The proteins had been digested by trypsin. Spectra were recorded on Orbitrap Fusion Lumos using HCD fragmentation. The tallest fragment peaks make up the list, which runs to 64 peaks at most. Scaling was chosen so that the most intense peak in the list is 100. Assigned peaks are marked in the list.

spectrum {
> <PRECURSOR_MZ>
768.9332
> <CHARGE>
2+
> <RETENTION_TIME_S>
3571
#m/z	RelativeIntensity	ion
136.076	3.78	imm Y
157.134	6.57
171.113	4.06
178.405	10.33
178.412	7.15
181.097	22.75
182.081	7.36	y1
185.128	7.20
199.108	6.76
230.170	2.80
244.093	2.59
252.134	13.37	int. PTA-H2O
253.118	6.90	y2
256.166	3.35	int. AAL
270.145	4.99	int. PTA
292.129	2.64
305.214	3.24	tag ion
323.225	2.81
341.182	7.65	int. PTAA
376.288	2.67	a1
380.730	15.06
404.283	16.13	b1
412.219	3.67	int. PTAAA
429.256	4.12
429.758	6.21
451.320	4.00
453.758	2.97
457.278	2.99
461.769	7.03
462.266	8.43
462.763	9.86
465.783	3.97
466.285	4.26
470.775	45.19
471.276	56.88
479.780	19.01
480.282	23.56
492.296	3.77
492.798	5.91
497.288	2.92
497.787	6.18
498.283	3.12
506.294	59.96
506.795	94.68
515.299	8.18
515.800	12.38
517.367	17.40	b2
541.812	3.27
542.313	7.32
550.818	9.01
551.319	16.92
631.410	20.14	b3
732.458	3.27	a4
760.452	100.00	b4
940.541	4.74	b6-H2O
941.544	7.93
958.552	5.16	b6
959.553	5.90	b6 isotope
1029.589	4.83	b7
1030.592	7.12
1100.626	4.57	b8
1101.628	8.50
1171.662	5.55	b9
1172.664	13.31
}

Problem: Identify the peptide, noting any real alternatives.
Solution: [+304.2071]-VINEPTAAALAY
Estimated confidence: confident, 99%
Alternatives: none found

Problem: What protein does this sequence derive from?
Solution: Stress-70 protein, mitochondrial (HSPA9, P38646), residues 219 to 230.

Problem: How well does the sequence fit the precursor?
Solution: By calculation the m/z is 768.9333, which means an error of -0.1 ppm.

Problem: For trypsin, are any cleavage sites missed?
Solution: Zero.

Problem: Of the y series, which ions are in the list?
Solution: y1 and y2.